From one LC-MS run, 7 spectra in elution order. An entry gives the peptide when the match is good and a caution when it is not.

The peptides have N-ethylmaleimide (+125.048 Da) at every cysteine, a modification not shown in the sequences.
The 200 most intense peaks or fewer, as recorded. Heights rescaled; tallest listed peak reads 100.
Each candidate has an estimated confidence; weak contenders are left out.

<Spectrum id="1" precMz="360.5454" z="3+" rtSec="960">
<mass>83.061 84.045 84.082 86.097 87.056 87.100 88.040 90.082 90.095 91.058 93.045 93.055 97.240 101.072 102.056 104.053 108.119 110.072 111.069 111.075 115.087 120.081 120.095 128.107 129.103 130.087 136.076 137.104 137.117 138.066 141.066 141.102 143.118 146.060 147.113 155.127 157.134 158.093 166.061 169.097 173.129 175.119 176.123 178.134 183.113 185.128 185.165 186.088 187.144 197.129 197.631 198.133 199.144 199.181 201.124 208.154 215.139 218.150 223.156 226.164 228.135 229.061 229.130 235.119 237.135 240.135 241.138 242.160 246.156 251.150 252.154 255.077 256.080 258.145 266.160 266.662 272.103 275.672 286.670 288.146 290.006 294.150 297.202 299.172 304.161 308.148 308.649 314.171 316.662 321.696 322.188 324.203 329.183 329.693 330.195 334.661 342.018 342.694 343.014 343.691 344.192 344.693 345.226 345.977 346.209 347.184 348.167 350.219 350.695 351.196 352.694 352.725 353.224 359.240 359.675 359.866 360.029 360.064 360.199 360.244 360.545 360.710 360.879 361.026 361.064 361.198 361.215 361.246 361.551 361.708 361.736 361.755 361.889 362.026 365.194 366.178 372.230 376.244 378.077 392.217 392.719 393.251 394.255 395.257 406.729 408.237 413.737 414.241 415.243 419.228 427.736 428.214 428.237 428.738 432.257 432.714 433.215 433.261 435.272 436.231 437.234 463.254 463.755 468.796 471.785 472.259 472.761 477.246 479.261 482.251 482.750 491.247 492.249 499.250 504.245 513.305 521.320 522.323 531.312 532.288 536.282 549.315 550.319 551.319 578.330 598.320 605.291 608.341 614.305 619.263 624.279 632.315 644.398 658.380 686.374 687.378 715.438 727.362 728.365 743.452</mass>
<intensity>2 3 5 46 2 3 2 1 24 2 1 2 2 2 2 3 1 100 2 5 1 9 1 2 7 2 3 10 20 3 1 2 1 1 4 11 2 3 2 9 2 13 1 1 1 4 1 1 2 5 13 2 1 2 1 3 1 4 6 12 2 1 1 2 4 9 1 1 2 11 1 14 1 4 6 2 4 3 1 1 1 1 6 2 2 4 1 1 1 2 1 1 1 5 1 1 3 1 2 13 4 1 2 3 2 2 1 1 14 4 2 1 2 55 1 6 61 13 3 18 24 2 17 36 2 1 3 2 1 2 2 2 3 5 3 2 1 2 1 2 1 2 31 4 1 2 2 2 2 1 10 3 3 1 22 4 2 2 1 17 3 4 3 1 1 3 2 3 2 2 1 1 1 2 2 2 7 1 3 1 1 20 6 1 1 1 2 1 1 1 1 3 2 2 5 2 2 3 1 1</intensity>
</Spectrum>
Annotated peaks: -
Proposed peptide: none found

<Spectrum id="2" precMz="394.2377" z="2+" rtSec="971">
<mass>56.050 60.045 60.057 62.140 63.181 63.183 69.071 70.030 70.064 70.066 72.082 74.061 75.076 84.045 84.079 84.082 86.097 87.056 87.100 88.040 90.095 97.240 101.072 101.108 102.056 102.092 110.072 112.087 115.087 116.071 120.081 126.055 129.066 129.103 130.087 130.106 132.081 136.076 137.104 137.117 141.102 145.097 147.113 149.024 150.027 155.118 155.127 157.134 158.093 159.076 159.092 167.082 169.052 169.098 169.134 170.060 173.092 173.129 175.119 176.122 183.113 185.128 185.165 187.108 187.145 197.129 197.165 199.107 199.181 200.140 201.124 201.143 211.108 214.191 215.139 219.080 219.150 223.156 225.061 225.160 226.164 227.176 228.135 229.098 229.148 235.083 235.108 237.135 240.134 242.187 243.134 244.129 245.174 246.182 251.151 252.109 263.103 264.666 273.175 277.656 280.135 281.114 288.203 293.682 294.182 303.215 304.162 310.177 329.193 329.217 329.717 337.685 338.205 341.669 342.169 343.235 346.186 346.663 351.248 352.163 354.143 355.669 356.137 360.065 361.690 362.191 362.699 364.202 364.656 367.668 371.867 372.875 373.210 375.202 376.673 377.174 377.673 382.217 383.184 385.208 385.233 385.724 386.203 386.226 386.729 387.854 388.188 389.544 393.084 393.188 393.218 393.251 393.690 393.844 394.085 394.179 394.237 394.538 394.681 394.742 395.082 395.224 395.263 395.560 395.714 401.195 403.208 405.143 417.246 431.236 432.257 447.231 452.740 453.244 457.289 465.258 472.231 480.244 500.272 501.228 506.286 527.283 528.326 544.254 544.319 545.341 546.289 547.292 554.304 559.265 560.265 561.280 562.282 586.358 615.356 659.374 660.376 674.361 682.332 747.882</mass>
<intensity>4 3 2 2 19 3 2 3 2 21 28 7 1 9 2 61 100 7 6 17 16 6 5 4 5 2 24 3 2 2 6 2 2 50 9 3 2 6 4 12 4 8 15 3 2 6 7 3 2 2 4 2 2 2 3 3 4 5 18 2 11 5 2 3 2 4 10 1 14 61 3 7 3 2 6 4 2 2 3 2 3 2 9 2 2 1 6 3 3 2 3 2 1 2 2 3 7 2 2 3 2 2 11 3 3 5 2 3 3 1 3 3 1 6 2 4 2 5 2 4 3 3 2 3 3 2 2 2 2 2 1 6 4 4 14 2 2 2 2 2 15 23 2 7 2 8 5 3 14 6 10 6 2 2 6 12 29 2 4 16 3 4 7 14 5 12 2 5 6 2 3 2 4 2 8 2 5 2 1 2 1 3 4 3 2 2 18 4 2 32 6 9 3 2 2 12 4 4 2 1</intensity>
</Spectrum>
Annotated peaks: 72.082 = imm(V), 84.045 = imm(E-H2O), 84.082 = imm(K-NH3), 86.097 = imm(L/I), 87.056 = imm(N), 87.100 = imm(L/I) isotope, 101.108 = a1, 102.056 = imm(E), 129.103 = y1-H2O, 130.087 = y1-NH3, 130.106 = y1-H2O isotope, 147.113 = y1, 214.191 = a2, 225.160 = b2-NH3, 242.187 = b2, 246.182 = y2, 343.235 = a3, 385.233 = prec-H2O^2+, 385.724 = prec-NH3^2+, 386.226 = prec-NH3^2+ isotope, 386.729 = prec-NH3^2+ 2nd isotope, 394.237 = prec^2+, 394.742 = prec^2+ isotope, 417.246 = y4, 546.289 = y5, 547.292 = y5 isotope, 659.374 = y6, 660.376 = y6 isotope
Proposed peptide: KLENGVK
Estimated probability: 60%

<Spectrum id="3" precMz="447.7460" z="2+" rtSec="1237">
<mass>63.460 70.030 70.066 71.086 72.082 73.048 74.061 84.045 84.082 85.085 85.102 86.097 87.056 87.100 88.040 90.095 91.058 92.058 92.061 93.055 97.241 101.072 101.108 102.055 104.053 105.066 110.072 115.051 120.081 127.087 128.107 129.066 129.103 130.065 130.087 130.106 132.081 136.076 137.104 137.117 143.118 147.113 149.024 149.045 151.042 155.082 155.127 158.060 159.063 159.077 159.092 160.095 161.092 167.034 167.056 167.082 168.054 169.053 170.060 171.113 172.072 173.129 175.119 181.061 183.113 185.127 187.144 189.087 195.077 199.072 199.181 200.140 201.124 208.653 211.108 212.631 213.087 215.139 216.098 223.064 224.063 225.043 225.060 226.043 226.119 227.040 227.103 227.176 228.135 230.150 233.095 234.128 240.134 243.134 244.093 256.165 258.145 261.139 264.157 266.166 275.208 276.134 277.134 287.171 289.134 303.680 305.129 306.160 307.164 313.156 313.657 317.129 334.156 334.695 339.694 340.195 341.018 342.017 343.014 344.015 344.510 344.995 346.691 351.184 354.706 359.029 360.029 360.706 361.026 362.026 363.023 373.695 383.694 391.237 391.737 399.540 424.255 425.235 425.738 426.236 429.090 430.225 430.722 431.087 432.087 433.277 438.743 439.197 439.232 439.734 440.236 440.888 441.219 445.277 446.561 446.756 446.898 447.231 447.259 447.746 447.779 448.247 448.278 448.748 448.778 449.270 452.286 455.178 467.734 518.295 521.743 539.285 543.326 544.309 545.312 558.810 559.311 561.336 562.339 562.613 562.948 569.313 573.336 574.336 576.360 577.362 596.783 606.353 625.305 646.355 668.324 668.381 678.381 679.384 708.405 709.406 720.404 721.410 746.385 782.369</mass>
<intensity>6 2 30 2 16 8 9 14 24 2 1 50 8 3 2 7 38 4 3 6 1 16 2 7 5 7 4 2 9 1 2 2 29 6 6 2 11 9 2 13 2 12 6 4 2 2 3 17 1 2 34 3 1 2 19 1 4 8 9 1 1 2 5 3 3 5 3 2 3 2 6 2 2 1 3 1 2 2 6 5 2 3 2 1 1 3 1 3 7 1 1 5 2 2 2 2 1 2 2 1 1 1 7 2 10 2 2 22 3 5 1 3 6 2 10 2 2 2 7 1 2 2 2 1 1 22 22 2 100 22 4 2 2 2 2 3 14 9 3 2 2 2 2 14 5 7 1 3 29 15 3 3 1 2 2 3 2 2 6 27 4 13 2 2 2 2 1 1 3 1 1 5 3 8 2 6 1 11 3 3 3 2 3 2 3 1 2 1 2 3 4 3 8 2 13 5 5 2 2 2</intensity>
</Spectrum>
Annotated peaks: 74.061 = imm(T), 84.045 = imm(Q-NH3), 84.082 = imm(K-NH3), 85.085 = imm(K-NH3) isotope, 101.072 = imm(Q), 101.108 = imm(K), 120.081 = imm(F), 129.103 = y1-H2O, 130.087 = y1-NH3, 130.106 = y1-H2O isotope, 147.113 = y1, 159.092 = imm(W), 160.095 = imm(W) isotope, 275.208 = y2, 306.160 = a2, 307.164 = a2 isotope, 334.156 = b2, 354.706 = y6^2+, 433.277 = y4, 438.743 = prec-H2O^2+, 439.232 = prec-NH3^2+, 439.734 = prec-NH3^2+ isotope, 440.236 = prec-NH3^2+ 2nd isotope, 447.746 = prec^2+, 448.247 = prec^2+ isotope, 448.748 = prec^2+ 2nd isotope, 543.326 = y5-H2O, 544.309 = y5-NH3, 545.312 = y5-NH3 isotope, 561.336 = y5, 562.339 = y5 isotope, 708.405 = y6, 709.406 = y6 isotope
Proposed peptide: WFQGTKK
Estimated probability: 75%

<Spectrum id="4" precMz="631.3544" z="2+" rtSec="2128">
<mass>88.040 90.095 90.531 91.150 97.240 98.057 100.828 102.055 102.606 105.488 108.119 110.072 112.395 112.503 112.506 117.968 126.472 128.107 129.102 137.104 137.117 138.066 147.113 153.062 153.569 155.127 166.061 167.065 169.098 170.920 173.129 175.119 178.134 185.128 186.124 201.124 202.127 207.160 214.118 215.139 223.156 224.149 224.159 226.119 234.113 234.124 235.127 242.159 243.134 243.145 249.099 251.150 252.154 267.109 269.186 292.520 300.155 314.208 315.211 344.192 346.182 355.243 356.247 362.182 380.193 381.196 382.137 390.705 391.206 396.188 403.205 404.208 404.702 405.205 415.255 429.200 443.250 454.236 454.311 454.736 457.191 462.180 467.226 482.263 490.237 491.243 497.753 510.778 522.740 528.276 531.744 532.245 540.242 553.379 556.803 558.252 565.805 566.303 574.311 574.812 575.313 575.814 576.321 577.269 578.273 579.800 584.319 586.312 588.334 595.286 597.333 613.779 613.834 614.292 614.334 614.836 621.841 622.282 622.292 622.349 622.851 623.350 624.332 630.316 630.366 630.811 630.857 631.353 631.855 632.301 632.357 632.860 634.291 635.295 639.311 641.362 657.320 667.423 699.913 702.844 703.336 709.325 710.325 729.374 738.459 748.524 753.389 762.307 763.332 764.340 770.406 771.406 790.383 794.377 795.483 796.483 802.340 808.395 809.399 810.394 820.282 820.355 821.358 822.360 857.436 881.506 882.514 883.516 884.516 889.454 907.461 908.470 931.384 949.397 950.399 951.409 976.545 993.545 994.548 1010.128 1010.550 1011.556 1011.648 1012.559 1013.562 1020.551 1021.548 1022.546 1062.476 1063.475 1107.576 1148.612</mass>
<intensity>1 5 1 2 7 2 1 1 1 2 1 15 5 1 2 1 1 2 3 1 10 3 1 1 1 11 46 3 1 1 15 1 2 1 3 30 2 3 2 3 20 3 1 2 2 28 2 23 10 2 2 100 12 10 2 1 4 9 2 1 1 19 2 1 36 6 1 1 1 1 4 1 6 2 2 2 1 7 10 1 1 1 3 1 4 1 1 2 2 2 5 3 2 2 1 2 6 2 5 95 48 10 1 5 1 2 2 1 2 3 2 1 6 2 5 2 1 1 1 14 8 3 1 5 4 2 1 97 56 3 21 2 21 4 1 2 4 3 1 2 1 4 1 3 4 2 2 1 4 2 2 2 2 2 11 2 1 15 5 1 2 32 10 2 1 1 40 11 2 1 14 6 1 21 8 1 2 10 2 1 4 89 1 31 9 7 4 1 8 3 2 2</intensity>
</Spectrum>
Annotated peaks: -
Proposed peptide: no reliable match

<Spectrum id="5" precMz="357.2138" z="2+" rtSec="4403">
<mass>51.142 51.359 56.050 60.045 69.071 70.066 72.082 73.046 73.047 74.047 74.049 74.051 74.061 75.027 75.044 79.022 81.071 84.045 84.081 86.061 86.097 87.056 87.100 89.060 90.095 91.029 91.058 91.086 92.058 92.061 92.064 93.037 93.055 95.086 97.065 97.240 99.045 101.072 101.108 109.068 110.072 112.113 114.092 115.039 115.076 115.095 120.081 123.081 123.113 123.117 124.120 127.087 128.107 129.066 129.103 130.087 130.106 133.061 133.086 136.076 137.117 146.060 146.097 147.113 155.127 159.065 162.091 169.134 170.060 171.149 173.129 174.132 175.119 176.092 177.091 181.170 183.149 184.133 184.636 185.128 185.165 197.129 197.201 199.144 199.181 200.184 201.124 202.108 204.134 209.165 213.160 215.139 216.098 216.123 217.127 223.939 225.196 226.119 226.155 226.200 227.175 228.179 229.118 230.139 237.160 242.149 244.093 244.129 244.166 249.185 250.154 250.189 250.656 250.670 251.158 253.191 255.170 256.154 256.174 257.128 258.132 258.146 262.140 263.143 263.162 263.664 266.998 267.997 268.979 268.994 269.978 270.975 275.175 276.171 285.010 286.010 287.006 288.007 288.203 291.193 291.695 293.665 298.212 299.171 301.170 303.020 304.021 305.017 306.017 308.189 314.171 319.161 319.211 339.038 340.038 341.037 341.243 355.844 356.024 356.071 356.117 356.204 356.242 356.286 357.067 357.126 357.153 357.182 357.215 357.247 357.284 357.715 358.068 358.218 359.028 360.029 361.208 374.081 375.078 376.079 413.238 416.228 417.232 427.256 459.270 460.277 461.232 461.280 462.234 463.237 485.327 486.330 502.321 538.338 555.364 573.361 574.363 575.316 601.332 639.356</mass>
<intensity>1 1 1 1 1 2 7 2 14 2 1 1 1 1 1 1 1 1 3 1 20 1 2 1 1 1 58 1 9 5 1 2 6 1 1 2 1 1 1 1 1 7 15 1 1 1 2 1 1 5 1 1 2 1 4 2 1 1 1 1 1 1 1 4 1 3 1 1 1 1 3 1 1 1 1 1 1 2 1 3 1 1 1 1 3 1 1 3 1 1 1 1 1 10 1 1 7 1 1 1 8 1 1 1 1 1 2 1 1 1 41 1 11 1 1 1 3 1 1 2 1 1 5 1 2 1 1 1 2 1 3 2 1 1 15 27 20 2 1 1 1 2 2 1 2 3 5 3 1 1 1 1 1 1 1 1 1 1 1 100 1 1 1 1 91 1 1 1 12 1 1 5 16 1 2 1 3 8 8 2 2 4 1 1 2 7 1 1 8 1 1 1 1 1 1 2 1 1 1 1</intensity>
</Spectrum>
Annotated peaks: -
Proposed peptide: unassigned

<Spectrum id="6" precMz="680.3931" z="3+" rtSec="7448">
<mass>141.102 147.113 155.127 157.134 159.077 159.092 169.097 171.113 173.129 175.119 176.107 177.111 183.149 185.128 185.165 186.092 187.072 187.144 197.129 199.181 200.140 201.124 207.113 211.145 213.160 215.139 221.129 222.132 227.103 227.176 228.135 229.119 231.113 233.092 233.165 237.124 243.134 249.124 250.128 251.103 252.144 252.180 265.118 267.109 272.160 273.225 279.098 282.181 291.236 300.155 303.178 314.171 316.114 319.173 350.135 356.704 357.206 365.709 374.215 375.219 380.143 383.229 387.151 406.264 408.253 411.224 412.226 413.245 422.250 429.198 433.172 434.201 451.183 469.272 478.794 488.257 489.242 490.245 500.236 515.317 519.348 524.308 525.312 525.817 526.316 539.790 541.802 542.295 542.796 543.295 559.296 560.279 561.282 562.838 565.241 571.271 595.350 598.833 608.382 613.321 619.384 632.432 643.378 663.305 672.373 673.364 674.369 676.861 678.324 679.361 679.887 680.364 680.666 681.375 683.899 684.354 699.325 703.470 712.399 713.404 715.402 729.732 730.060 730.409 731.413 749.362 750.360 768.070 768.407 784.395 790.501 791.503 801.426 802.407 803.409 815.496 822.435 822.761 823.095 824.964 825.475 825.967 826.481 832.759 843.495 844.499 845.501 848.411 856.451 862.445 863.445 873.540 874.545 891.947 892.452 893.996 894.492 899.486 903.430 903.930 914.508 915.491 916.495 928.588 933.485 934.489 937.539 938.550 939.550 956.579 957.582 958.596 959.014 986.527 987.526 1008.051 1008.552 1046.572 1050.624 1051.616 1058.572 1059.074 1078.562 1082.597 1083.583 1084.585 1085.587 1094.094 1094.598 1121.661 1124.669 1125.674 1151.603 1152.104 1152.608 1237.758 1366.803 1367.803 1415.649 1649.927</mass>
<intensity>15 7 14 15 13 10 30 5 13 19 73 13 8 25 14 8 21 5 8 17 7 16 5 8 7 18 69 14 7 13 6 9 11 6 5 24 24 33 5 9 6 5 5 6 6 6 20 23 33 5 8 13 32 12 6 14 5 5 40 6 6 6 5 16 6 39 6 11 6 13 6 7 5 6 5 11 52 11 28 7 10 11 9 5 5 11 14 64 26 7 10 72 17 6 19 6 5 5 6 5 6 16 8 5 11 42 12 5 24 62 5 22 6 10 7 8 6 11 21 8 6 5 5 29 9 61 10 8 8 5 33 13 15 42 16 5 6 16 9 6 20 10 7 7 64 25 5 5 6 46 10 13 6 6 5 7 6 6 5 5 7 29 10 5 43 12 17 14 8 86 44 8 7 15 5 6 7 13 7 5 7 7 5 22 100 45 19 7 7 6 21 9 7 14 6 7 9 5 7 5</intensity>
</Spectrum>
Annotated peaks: -
Proposed peptide: no reliable match

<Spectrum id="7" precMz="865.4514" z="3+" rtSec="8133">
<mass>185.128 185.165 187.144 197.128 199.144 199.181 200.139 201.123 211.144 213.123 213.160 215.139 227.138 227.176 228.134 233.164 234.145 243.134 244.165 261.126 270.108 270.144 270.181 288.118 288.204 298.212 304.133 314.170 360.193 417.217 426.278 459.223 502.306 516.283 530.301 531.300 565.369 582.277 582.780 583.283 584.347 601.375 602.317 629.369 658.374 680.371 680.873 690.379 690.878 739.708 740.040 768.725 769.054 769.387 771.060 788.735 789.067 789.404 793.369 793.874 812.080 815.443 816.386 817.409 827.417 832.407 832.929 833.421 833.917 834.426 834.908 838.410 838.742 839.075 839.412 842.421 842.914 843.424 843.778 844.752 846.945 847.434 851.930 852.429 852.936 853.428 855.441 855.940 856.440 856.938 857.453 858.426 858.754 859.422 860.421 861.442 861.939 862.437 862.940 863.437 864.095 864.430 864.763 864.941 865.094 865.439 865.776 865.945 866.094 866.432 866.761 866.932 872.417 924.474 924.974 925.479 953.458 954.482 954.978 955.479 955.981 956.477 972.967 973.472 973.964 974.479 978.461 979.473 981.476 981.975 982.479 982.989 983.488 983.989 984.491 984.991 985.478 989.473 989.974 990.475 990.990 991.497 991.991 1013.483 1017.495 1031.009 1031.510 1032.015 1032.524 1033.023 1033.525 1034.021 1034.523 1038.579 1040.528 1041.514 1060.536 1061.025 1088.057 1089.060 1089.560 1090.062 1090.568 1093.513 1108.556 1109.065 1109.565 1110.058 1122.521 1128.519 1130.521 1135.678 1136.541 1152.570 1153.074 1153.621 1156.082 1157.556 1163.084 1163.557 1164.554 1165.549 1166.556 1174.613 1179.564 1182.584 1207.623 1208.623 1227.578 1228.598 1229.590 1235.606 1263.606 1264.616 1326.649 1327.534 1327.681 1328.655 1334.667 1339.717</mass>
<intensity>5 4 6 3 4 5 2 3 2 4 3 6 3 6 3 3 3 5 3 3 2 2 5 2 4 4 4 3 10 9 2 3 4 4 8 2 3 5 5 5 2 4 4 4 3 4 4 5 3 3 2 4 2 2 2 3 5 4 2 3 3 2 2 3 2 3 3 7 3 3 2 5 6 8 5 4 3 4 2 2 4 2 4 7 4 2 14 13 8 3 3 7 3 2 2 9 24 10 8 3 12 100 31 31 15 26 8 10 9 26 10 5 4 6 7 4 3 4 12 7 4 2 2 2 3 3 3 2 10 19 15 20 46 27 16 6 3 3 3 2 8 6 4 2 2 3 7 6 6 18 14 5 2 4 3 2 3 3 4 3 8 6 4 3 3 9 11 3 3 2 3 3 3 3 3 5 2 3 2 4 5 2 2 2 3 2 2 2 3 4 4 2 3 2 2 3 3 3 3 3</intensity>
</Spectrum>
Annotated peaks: -
Proposed peptide: unknown

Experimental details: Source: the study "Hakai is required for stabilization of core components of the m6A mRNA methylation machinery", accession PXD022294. Source organism: Drosophila melanogaster. S2R+ cells depleted by dsRNA over 6 days, MG132 for 6 h before RIPA lysis; SILAC heavy/light lysates mixed 1:1, in-gel trypsin digestion, C18 StageTips; LC-MS/MS on Q Exactive Plus, MaxQuant quantification. The sample: strain: S2R+; material: cells; silac mix: Hakai knockdown (heavy) vs lacZ control knockdown (light), forward. Peptides were produced with trypsin as the protease. Instrument: Q Exactive Plus; fragmentation: HCD.